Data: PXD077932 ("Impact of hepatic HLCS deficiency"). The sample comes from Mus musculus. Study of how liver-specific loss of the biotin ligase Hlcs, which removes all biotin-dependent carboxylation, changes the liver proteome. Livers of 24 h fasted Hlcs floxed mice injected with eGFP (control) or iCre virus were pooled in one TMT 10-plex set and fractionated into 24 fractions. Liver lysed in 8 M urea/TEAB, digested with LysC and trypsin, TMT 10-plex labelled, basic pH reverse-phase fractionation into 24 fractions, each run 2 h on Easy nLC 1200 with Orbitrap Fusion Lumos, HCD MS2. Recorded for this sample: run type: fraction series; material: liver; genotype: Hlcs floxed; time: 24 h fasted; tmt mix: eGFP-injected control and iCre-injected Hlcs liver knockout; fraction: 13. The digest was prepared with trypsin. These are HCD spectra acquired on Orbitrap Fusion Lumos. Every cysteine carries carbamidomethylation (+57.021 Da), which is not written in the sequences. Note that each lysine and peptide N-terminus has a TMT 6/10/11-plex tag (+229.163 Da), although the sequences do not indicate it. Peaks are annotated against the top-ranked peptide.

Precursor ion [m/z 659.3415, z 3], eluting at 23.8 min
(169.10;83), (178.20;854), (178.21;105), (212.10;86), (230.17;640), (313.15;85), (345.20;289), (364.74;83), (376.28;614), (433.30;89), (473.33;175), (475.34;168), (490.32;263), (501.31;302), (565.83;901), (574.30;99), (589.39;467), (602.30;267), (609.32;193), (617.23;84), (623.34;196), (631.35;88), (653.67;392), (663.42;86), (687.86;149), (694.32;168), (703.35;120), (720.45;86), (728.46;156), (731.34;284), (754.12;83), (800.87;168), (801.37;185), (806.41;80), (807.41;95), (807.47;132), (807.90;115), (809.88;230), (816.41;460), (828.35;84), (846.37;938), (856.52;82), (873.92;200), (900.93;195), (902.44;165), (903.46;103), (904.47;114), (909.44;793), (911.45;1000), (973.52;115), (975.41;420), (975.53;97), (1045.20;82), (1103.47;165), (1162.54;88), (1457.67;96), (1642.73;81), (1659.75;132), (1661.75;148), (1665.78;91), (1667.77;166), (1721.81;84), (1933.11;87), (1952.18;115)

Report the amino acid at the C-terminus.
Lysine, symbol K.

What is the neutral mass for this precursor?
The neutral mass is 1975.003 Da, from (m/z − 1.00728) × 3.

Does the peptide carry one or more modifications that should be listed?
No, nothing to report.

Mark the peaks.
230.17 intact tag, 345.20 b_1, 364.74 y_4-NH3^2, 376.28 y_1, 490.32 y_2, 501.31 y_6^2, 565.83 y_7^2, 574.30 a_3, 589.39 y_3, 602.30 b_3, 623.34 y_8^2, 653.67 prec-NH3^3, 687.86 y_9^2, 694.32 b_9^2, 703.35 a_4, 728.46 y_4-NH3, 731.34 b_4, 800.87 b_11^2, 807.41 y_11-H2O^2, 807.90 y_11-NH3^2, 816.41 y_11^2, 828.35 b_5-H2O, 846.37 b_5, 856.52 y_5-NH3, 975.41 b_6, 1103.47 b_7

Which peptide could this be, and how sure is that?
DQEEDEQQRVNK
Conf.: 0.99
Alternative assignments: -

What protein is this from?
Rab GTPase-binding effector protein 1 (Rabep1, O35551), residues 320 to 331.

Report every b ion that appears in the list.
b1, b3, b4, b5, b6, b7, b9 and b11.